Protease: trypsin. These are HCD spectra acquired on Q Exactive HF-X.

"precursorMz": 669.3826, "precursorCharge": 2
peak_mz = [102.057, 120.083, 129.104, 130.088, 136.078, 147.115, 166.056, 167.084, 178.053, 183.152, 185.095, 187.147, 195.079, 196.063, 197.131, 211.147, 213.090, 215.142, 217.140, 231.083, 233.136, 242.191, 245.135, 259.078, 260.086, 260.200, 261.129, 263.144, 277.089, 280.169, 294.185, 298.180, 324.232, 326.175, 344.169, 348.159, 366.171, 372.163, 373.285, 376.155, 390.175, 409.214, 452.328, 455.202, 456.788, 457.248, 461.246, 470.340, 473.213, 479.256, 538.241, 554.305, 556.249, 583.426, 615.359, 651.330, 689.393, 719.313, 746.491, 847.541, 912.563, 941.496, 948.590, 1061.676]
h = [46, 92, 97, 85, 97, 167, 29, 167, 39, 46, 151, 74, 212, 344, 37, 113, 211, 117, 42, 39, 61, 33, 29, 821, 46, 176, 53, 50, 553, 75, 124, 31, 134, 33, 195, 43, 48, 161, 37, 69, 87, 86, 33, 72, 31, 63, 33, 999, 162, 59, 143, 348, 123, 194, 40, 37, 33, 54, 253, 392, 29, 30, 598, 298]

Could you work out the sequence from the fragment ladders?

The precursor ion (m/z 669.3826, charge 2+) has a neutral mass of 1336.751 Da.

y ladder, read from the C-terminal end, beginning with water plus a proton (19.018):
y1 147.115: +128.097 = K
y2 260.200: +113.085 = L/I
y3 373.285: +113.085 = L/I
y4 470.340: +97.055 = P
y5 583.426: +113.086 = L/I
y6 746.491: +163.065 = Y
y7 847.541: +101.050 = T
y8 948.590: +101.049 = T
y9 1061.676: +113.086 = L/I
Mass difference, last y ion to MH+: 276.08 = a gap (could be E + M(+15.99), in either order)

Beginning at a proton (1.007), read the b ions from the N-terminus:
b2 277.089: +276.082 = a gap (could be E + M(+15.99), in either order)
b3 390.175: +113.086 = L/I

That gives <gap 276.082>LTTYLPLLK; these steps do not settle the rest. L = Leu or Ile.

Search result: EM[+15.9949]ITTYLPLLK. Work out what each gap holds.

EM[+15.9949] accounts for the 276.082 gap (calc. 276.078).
The peptide's calculated mass is 1336.731 Da.

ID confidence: very high, 99%
Identified fragments:
| m/z | ion |
|---|---|
| 102.057 | a1 |
| 129.104 | y1-H2O |
| 130.088 | y1-NH3 |
| 136.078 | immonium Y |
| 147.115 | y1 |
| 183.152 | internal-LP-CO |
| 187.147 | internal-IT-CO |
| 197.131 | internal-IT-H2O |
| 211.147 | internal-LP |
| 213.090 | b2-CH4SO |
| 215.142 | internal-IT |
| 233.136 | internal-M[+15.9949]I-CO |
| 242.191 | y2-H2O |
| 259.078 | b2-H2O |
| 260.200 | y2 |
| 261.129 | internal-M[+15.9949]I |
| 277.089 | b2 |
| 324.232 | internal-LPL |
| 326.175 | b3-CH4SO |
| 348.159 | internal-TTY-H2O |
| 366.171 | internal-TTY |
| 372.163 | b3-H2O |
| 373.285 | y3 |
| 390.175 | b3 |
| 452.328 | y4-H2O |
| 470.340 | y4 |
| 473.213 | b4-H2O |
| 479.256 | internal-ITTY |
| 583.426 | y5 |
| 746.491 | y6 |
| 847.541 | y7 |
| 948.590 | y8 |
| 1061.676 | y9 |